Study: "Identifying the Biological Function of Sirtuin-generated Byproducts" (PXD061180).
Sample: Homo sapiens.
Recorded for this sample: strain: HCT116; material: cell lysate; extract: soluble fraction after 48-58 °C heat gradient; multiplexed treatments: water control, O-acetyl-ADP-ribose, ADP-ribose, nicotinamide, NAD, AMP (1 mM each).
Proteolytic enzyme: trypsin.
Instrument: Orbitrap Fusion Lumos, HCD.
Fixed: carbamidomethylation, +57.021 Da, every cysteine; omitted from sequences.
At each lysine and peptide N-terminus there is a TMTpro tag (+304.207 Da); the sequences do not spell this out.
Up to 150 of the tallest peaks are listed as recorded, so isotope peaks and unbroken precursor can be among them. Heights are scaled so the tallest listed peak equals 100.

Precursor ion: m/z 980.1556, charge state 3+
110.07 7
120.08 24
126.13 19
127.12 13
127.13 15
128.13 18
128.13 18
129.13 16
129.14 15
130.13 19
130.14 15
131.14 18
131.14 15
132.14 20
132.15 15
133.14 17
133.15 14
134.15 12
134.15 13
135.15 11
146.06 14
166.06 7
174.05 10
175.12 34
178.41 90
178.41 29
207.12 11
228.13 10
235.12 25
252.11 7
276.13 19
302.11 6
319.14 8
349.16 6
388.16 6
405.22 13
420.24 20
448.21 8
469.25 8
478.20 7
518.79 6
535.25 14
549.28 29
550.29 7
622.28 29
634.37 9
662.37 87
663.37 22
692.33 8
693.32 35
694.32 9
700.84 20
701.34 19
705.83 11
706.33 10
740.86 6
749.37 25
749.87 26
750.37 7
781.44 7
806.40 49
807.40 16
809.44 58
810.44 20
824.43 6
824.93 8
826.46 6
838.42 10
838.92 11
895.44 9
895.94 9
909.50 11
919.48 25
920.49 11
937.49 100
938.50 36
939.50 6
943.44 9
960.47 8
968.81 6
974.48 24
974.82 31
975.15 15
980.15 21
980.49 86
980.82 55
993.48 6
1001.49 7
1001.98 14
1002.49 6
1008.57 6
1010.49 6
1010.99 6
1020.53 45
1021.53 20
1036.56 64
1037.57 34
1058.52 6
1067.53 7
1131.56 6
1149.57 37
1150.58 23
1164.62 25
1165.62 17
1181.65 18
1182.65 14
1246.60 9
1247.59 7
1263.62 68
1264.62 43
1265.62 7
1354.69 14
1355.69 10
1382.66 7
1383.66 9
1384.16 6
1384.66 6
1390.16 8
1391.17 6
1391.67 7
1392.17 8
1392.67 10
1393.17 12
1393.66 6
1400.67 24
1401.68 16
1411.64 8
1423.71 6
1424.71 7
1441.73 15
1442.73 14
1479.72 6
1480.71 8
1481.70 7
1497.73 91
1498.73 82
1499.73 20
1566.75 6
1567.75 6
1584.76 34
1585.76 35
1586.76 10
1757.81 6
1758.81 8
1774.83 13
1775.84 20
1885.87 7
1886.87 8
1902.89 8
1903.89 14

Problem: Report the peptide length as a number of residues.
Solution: It has 23 residues.

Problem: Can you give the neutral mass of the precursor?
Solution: 2937.445 Da, found by subtracting 1.00728 from the m/z and multiplying the difference by 3.

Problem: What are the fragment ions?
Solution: imm H = 110.07, imm F = 120.08, tag reporter = 126.13, tag reporter = 127.12, tag reporter = 127.13, tag reporter = 128.13, tag reporter = 128.13, tag reporter = 129.13, tag reporter = 129.14, tag reporter = 130.13, tag reporter = 130.14, tag reporter = 131.14, tag reporter = 131.14, tag reporter = 132.14, tag reporter = 132.15, tag reporter = 133.14, tag reporter = 133.15, tag reporter = 134.15, tag reporter = 134.15, tag reporter = 135.15, y(1) = 175.12, int. PH-CO = 207.12, int. QV = 228.13, int. PH = 235.12, int. HN = 252.11, int. FQ = 276.13, int. QW[+3.9949] = 319.14, int. PHN = 349.16, b(1) = 420.24, y(4) = 448.21, int. PHNE = 478.20, y(5) = 535.25, b(2) = 549.28, b(2) iso1 = 550.29, y(6) = 622.28, a(3) = 634.37, b(3) = 662.37, b(3) iso1 = 663.37, y(13)-NH3(2+) = 692.33, y(7) = 693.32, y(7) iso1 = 694.32, y(13)(2+) = 700.84, y(13)(2+) iso1 = 701.34, y(14)-NH3(2+) = 740.86, y(14)(2+) = 749.37, y(14)(2+) iso1 = 749.87, y(14)(2+) iso2 = 750.37, a(4) = 781.44, y(8) = 806.40, y(8) iso1 = 807.40, b(4) = 809.44, b(4) iso1 = 810.44, b(11)(2+) = 838.42, b(11)(2+) iso1 = 838.92, b(12)(2+) = 895.44, b(12)(2+) iso1 = 895.94, a(5) = 909.50, y(9) = 919.48, y(9) iso1 = 920.49, b(5) = 937.49, b(5) iso1 = 938.50, b(5) iso2 = 939.50, y(17)-NH3(2+) = 943.44, prec-NH3(3+) = 974.48, prec-NH3(3+) iso1 = 974.82, prec-NH3(3+) iso2 = 975.15, prec(3+) = 980.15, y(18)(2+) = 1001.49, b(14)-NH3(2+) = 1001.98, b(14)-NH3(2+) iso1 = 1002.49, a(6) = 1008.57, b(14)(2+) = 1010.49, b(14)(2+) iso1 = 1010.99, y(10) = 1020.53, y(10) iso1 = 1021.53, b(6) = 1036.56, b(6) iso1 = 1037.57, b(15)-NH3(2+) = 1058.52, y(11)-H2O = 1131.56, y(11) = 1149.57, y(11) iso1 = 1150.58, b(7) = 1164.62, b(7) iso1 = 1165.62, y(12)-NH3 = 1246.60, y(12)-NH3 iso1 = 1247.59, y(12) = 1263.62, y(12) iso1 = 1264.62, y(12) iso2 = 1265.62, b(8) = 1354.69, b(8) iso1 = 1355.69, b(22)(2+) = 1382.66, y(13) = 1400.67, y(13) iso1 = 1401.68, b(9)-H2O = 1423.71, b(9)-H2O iso1 = 1424.71, b(9) = 1441.73, b(9) iso1 = 1442.73, y(14)-H2O = 1479.72, y(14)-NH3 = 1480.71, y(14)-NH3 iso1 = 1481.70, y(14) = 1497.73, y(14) iso1 = 1498.73, y(14) iso2 = 1499.73, y(15)-H2O = 1566.75, y(15)-H2O iso1 = 1567.75, y(15) = 1584.76, y(15) iso1 = 1585.76, y(15) iso2 = 1586.76, y(16)-NH3 = 1757.81, y(16)-NH3 iso1 = 1758.81, y(16) = 1774.83, y(16) iso1 = 1775.84, y(17)-NH3 = 1885.87, y(17)-NH3 iso1 = 1886.87, y(17) = 1902.89, y(17) iso1 = 1903.89

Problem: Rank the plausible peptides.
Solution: DEIFQVQW[+3.9949]SPHNETILASSGTDR, fairly high, 90%

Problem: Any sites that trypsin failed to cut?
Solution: No site was missed.

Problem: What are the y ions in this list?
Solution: y1, y4, y5, y6, y7, y8, y9, y10, y11, y12, y13, y14, y15, y16, y17 and y18.

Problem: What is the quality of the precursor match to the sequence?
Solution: The calculated m/z comes out at 980.1549, for an error of +0.7 ppm.

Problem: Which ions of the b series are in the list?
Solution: b1, b2, b3, b4, b5, b6, b7, b8, b9, b11, b12, b14 and b22.